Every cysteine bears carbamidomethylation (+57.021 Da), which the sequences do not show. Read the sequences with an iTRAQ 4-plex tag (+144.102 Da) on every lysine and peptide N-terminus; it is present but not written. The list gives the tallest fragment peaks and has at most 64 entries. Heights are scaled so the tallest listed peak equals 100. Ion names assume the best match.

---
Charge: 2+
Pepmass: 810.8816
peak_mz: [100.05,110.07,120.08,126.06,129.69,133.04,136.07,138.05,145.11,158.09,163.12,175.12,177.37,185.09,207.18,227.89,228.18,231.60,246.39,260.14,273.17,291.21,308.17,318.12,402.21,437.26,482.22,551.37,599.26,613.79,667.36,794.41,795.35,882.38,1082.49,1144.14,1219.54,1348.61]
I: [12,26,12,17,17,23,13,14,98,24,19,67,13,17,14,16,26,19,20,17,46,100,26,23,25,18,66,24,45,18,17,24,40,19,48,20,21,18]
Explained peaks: 175.12 (y1+) | 482.22 (y3+) | 795.35 (y6+) | 882.38 (y7+) | 1082.49 (y9+) | 1219.54 (y10+) | 1348.61 (y11+) | 273.17 (b1+) | 402.21 (b2+) | 158.09 (y1-NH3+) | 318.12 (y2-NH3+) | 185.09 (int(SP)) | 110.07 (H immonium) | 120.08 (F immonium) | 133.04 (C(cam) immonium) | 145.11 (whole tag)
Likeliest peptide: QEHSISPTDFCR
Confidence: 0.99
Lower-ranked matches: none
Monoisotopic mass: 1619.7484 Da | Precursor error: +0.2 ppm | Cleavages seen: 7 of 11 | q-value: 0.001 | Protein's organism: Mus musculus | Residues whose order the peaks leave open: S4-I5, P7-D9, F10-C11

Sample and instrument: This one is from Mus musculus. Experimental condition: material: sperm; itraq mix: Cmtm4 knockout and wild type. Digestion: trypsin. Measured on Q Exactive.